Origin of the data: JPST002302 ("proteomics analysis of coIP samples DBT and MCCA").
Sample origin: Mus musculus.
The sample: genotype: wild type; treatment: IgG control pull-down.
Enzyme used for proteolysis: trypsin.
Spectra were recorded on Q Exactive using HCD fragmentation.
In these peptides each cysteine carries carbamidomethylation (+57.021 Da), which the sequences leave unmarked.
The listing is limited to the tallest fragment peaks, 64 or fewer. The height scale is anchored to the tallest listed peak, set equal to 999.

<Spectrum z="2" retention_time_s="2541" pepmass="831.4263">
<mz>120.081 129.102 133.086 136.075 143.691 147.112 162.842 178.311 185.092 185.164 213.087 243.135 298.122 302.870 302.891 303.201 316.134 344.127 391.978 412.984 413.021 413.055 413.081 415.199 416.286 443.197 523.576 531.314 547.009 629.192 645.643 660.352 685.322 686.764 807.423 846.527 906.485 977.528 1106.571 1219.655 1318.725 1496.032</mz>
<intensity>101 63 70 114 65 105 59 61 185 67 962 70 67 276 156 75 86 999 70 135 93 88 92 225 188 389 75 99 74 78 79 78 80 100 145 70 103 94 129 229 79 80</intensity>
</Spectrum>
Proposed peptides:
#1 [+26.0157]-ADMVIEAVFEDLGVK (0.90)
Mods: an acetaldehyde adduct on the N-terminus | Theoretical neutral mass: 1660.8382 Da | Mass error: -0.1 ppm | Intensity explained: 69% | Bonds covered: 12 of 14 | Order not shown by the fragments: A1-D2, G13-V14
Assigned peaks:
344.127  b3
213.087  b2
443.197  b4
1219.655  y11
415.199  a4
416.286  y4
185.092  a2
807.423  y7
1106.571  y10
147.112  y1
906.485  y8
120.081  immonium F
531.314  y5
977.528  y9
316.134  a3
685.322  b6
1318.725  y12
660.352  y6
303.201  y3
243.135  internal IE
129.102  y1-18